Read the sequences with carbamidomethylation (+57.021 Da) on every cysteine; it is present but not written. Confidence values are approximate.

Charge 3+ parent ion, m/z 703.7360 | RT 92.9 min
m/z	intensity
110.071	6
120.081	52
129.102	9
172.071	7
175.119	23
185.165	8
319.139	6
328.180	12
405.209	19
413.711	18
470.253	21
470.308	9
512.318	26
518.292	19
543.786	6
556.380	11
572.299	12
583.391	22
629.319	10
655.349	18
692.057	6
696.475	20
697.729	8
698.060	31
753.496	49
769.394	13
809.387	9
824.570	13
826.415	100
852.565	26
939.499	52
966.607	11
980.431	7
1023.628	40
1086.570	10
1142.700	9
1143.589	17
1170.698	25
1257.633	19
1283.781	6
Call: TRVLILGVNGFIGNHLTER
Chance of being right: 99%
Mods: none | Theoretical neutral mass: 2108.1855 Da | Precursor mass error: +0.3 ppm | Explained intensity: 95% | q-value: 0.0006 | Precursor neutral mass: 2108.186 Da
Peak annotations: 110.071 is imm. H | 120.081 is imm. F | 172.071 is internal NG | 175.119 is y1 | 319.139 is internal NGF | 328.180 is y5++ | 405.209 is y3 | 413.711 is y7++ | 470.253 is y8++ | 470.308 is b4 | 512.318 is b10++ | 518.292 is y4 | 543.786 is y9++ | 572.299 is y10++ | 583.391 is b5 | 629.319 is y11++ | 655.349 is y5 | 696.475 is b6 | 697.729 is prec-H2O+++ | 698.060 is prec-NH3+++ | 753.496 is b7 | 769.394 is y6 | 809.387 is y7-NH3 | 824.570 is a8 | 826.415 is y7 | 852.565 is b8 | 939.499 is y8 | 966.607 is b9 | 1023.628 is b10 | 1086.570 is y9 | 1142.700 is a11 | 1143.589 is y10 | 1170.698 is b11 | 1257.633 is y11 | 1283.781 is b12

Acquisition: Cleavage enzyme: trypsin. Measurements were performed with Q Exactive HF as the instrument.